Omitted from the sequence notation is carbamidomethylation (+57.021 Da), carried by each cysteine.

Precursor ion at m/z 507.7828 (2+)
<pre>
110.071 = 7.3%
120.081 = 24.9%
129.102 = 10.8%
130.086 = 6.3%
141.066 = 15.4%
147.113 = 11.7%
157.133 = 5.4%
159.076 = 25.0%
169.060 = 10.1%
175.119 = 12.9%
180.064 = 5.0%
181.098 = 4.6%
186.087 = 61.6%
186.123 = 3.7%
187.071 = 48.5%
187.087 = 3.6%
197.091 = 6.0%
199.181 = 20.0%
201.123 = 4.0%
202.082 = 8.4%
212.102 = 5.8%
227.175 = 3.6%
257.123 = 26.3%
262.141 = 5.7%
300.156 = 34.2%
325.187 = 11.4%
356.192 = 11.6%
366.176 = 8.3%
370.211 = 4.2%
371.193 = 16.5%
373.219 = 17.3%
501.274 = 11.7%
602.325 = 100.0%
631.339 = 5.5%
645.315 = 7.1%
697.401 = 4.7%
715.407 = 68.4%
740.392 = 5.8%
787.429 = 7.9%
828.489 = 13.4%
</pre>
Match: DALLTQPTR
Confidence in the match: high
Modified residues: none
Elemental formula: C43H75N13O15
Mass error: +0.5 ppm
Bonds covered: 6 of 8
Protein: Collagen alpha-1(XIV) chain isoform X4 (col14a1b, A0AC58HZE6)
Protein's organism: Danio rerio
Ions assigned: 159.076 [a2], 169.060 [b2-H2O], 175.119 [y1], 187.071 [b2], 199.181 [int(LL-CO)], 227.175 [int(LL)], 300.156 [b3], 356.192 [y3-NH3], 373.219 [y3], 501.274 [y4], 602.325 [y5], 697.401 [y6-H2O], 715.407 [y6], 828.489 [y7]

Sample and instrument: Material from Danio rerio was analysed. The sample: material: larval heads. Protein digestion was performed with trypsin. The instrument in this experiment was Q Exactive. Multiply charged fragments may be listed at their singly charged m/z, since the data were charge-deconvoluted.